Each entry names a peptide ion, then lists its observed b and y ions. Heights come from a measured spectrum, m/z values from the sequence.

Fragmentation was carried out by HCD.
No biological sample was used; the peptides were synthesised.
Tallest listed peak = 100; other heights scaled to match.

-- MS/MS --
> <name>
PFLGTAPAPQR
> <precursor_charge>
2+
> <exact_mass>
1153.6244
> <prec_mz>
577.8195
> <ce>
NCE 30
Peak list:
175.119:14 = y1;
245.128:100 = b2;
358.213:25 = b3;
400.230:9 = y3;
415.234:9 = b4;
471.267:3 = y4;
516.282:4 = b5;
568.320:81 = y5;
587.319:10 = b6;
639.357:36 = y6;
740.405:24 = y7;
797.426:97 = y8;
910.510:85 = y9;
1057.579:19 = y10

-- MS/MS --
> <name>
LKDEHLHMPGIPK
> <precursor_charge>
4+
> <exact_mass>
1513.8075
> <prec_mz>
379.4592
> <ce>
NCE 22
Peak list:
122.586:2 = y2^2+;
147.113:10 = y1;
242.186:6 = b2;
244.166:59 = y2;
256.166:54 = y5^2+;
291.824:4 = b7^3+;
312.161:2 = b5^2+;
321.686:7 = y6^2+;
335.504:5 = b8^3+;
343.860:3 = y9^3+;
357.213:10 = b3;
357.250:2 = y3;
386.874:15 = y10^3+;
390.215:2 = y7^2+;
414.271:13 = y4;
425.217:8 = y11^3+;
437.233:100 = b7^2+;
446.757:2 = y8^2+;
467.915:32 = y12^3+;
502.753:32 = b8^2+;
511.324:59 = y5;
515.287:1 = y9^2+;
579.790:58 = b10^2+;
623.315:4 = b5;
636.332:12 = b11^2+;
637.322:5 = y11^2+;
642.364:3 = y6;
736.399:5 = b6;
873.458:3 = b7

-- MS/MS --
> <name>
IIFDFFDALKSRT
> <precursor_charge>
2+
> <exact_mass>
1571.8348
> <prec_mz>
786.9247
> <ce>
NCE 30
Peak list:
227.175:61 = b2;
276.167:4 = y2;
338.211:1 = y6^2+;
363.199:18 = y3;
374.244:5 = b3;
395.725:1 = y7^2+;
469.259:5 = y8^2+;
489.271:17 = b4;
491.294:18 = y4;
542.793:25 = y9^2+;
600.306:17 = y10^2+;
604.378:13 = y5;
636.339:4 = b5;
673.841:100 = y11^2+;
675.415:35 = y6;
727.396:5 = b12^2+;
730.383:26 = y12^2+;
783.408:1 = b6;
790.442:33 = y7;
898.435:3 = b7;
937.510:43 = y8;
969.472:2 = b8;
1082.556:1 = b9;
1084.579:28 = y9;
1199.605:34 = y10;
1297.683:1 = b11;
1346.674:73 = y11;
1459.758:3 = y12

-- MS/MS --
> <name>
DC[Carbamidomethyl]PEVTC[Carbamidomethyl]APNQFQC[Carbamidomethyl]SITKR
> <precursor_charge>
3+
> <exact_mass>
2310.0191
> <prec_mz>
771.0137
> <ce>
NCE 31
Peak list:
175.119:23 = y1;
276.065:77 = b2;
303.214:6 = y2;
382.708:2 = y6^2+;
404.262:22 = y3;
502.160:15 = b4;
517.346:6 = y4;
520.271:6 = y8^2+;
601.229:6 = b5;
604.378:12 = y5;
641.322:5 = y10^2+;
689.848:82 = y11^2+;
725.367:38 = y12^2+;
764.408:32 = y6;
805.382:31 = y13^2+;
855.906:80 = y14^2+;
892.467:34 = y7;
905.440:59 = y15^2+;
969.962:18 = y16^2+;
1018.488:100 = y17^2+;
1039.535:28 = y8;
1167.594:8 = y9;
1281.637:7 = y10;
1378.690:60 = y11;
1449.727:10 = y12

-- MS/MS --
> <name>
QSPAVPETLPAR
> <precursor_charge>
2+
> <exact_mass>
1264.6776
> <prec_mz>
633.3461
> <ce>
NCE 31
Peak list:
175.119:1 = y1;
216.098:6 = b2;
313.151:1 = b3;
343.209:3 = y3;
384.188:3 = b4;
392.222:7 = y7^2+;
441.756:2 = y8^2+;
456.293:1 = y4;
483.256:3 = b5;
525.801:4 = y10^2+;
557.341:5 = y5;
569.317:1 = y11^2+;
686.383:2 = y6;
783.436:100 = y7;
882.504:5 = y8;
923.483:1 = b9;
953.541:4 = y9;
1050.594:28 = y10;
1137.626:1 = y11

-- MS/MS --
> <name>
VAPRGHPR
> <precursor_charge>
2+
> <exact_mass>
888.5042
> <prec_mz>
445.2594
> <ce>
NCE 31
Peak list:
171.113:33 = b2;
175.119:69 = y1;
268.166:53 = b3;
272.172:35 = y2;
360.207:68 = y6^2+;
395.725:12 = y7^2+;
424.267:9 = b4;
466.252:45 = y4;
481.288:11 = b5;
618.347:100 = b6;
715.400:27 = b7;
719.406:25 = y6

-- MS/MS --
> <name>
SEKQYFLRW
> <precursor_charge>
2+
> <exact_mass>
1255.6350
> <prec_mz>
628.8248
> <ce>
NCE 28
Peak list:
205.097:4 = y1;
217.082:14 = b2;
345.177:13 = b3;
361.198:17 = y2;
456.740:1 = y6^2+;
473.235:28 = b4;
474.282:12 = y3;
520.787:99 = y7^2+;
526.780:32 = b8^2+;
585.309:9 = y8^2+;
621.351:39 = y4;
636.299:9 = b5;
783.367:4 = b6;
784.414:92 = y5;
896.451:6 = b7;
912.473:100 = y6;
1040.568:22 = y7;
1052.552:2 = b8

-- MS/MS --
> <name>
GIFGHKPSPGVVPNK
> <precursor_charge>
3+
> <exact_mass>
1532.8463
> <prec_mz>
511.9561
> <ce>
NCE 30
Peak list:
131.081:2 = y2^2+;
147.113:23 = y1;
171.113:30 = b2;
261.156:7 = y2;
318.181:3 = b3;
355.713:60 = y7^2+;
358.208:84 = y3;
375.203:5 = b4;
447.756:4 = y9^2+;
457.277:18 = y4;
461.251:3 = b9^2+;
539.296:15 = b11^2+;
556.345:3 = y5;
580.333:18 = y11^2+;
588.830:17 = b12^2+;
608.844:38 = y12^2+;
613.367:21 = y6;
640.357:14 = b6;
682.378:100 = y13^2+;
694.378:5 = b14^2+;
710.420:24 = y7;
797.452:6 = y8;
824.441:11 = b8;
894.504:44 = y9;
1022.599:7 = y10;
1077.584:5 = b11

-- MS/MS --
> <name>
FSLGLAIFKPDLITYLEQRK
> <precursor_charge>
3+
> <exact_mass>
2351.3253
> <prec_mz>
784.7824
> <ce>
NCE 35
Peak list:
147.113:67 = y1;
235.108:62 = b2;
405.213:34 = b4;
431.272:25 = y3;
469.259:17 = y7^2+;
560.315:20 = y4;
589.334:24 = b6;
673.399:35 = y5;
688.383:48 = y11^2+;
752.430:44 = y12^2+;
825.964:19 = y13^2+;
836.462:38 = y6;
882.506:25 = y14^2+;
918.025:45 = y15^2+;
937.510:66 = y7;
974.567:15 = y16^2+;
1050.594:25 = y8;
1375.758:100 = y11

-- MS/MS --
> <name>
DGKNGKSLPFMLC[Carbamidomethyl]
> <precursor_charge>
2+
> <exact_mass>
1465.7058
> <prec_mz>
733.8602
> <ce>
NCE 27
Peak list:
179.048:100 = y1;
292.133:90 = y2;
301.151:8 = b3;
415.194:8 = b4;
423.173:18 = y3;
472.215:4 = b5;
522.777:6 = b10^2+;
570.241:2 = y4;
588.298:44 = b11^2+;
600.310:11 = b6;
644.840:54 = b12^2+;
647.836:6 = y11^2+;
667.294:62 = y5;
676.347:18 = y12^2+;
687.342:5 = b7;
780.378:4 = y6;
800.426:49 = b8;
867.410:3 = y7;
897.479:3 = b9;
1044.547:19 = b10;
1052.527:8 = y9;
1166.570:15 = y10;
1175.588:41 = b11;
1288.672:23 = b12

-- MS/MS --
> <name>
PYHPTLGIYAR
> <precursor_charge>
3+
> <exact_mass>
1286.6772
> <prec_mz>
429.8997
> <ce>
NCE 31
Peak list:
175.119:20 = y1;
205.113:4 = y3^2+;
246.156:18 = y2;
261.123:1 = b2;
261.655:2 = y4^2+;
298.645:23 = b5^2+;
355.187:3 = b6^2+;
383.698:7 = b7^2+;
398.182:48 = b3;
409.219:88 = y3;
445.758:7 = y8^2+;
495.235:1 = b4;
514.288:4 = y9^2+;
522.303:20 = y4;
579.325:100 = y5;
596.283:14 = b5;
692.409:39 = y6;
709.367:2 = b6;
766.388:21 = b7;
793.457:10 = y7;
879.472:2 = b8;
890.509:15 = y8

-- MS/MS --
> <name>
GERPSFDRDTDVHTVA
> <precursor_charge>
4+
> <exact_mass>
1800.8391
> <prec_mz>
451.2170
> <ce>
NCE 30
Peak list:
187.071:7 = b2;
189.123:5 = y2;
343.172:27 = b3;
504.899:50 = b13^3+;
526.298:6 = y5;
527.257:22 = b5;
538.582:46 = b14^3+;
564.768:11 = y10^2+;
582.280:6 = y15^3+;
638.302:6 = y11^2+;
638.781:100 = b11^2+;
688.315:97 = b12^2+;
756.845:23 = b13^2+

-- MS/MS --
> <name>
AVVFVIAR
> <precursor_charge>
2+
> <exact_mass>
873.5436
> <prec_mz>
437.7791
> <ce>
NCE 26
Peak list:
171.113:59 = b2;
175.119:4 = y1;
229.658:1 = y4^2+;
246.156:4 = y2;
270.181:20 = b3;
303.192:3 = y5^2+;
352.726:14 = y6^2+;
359.240:21 = y3;
417.250:5 = b4;
458.309:55 = y4;
516.318:1 = b5;
605.377:97 = y5;
704.445:100 = y6;
803.514:1 = y7

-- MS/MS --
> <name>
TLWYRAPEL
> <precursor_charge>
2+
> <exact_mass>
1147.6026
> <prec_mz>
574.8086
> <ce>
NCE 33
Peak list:
132.102:10 = y1;
215.139:12 = b2;
261.145:1 = y2;
358.197:6 = y3;
401.218:1 = b3;
429.234:3 = y4;
467.743:2 = y7^2+;
585.336:10 = y5;
720.383:3 = b5;
748.399:39 = y6;
791.420:3 = b6;
934.478:100 = y7;
1017.515:4 = b8;
1047.562:1 = y8